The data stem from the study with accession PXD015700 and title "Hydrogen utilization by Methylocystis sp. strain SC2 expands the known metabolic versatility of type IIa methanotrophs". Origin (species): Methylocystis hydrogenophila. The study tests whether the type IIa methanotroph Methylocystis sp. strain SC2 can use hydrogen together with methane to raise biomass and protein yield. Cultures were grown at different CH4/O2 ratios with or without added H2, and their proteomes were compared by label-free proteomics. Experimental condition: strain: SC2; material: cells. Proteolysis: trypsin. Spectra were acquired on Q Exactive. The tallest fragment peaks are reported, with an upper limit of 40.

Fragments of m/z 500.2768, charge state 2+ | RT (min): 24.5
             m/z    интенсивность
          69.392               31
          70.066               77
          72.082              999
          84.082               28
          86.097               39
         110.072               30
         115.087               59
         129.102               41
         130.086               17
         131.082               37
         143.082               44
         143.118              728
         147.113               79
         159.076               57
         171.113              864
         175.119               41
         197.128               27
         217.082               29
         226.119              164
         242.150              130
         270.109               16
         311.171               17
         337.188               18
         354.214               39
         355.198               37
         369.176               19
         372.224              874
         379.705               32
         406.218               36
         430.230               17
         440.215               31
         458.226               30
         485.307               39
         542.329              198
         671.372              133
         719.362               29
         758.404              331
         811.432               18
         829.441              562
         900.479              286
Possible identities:
#1 VAASEGLPQK | 0.99
Modifications: none
Monoisotopic mass: 998.5397 Da
Precursor mass error: -0.6 ppm
Intensity explained: 97%
Bonds covered: 8 of 9
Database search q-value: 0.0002
Protein match: DNA-binding transcriptional regulator NtrC (ntrC, A0A3G8M5N9)
Measured neutral mass: 998.539 Da
Matched peaks: [(70.066, "P immonium"), (72.082, "V immonium"), (84.082, "K-17 immonium"), (86.097, "L/I immonium"), (115.087, "internal-AA-28"), (129.102, "y_1-18"), (130.086, "y_1-17"), (131.082, "internal-AS-28"), (143.082, "internal-AA"), (143.118, "a_2"), (147.113, "y_1"), (159.076, "internal-AS"), (171.113, "b_2"), (217.082, "internal-SE"), (226.119, "internal-PQ"), (242.150, "b_3"), (311.171, "b_4-18"), (354.214, "y_3-18"), (355.198, "y_3-17"), (372.224, "y_3"), (379.705, "y_7(2+)"), (406.218, "y_8-18(2+)"), (430.230, "a_5"), (440.215, "b_5-18"), (458.226, "b_5"), (485.307, "y_4"), (542.329, "y_5"), (671.372, "y_6"), (758.404, "y_7"), (811.432, "y_8-18"), (829.441, "y_8"), (900.479, "y_9")]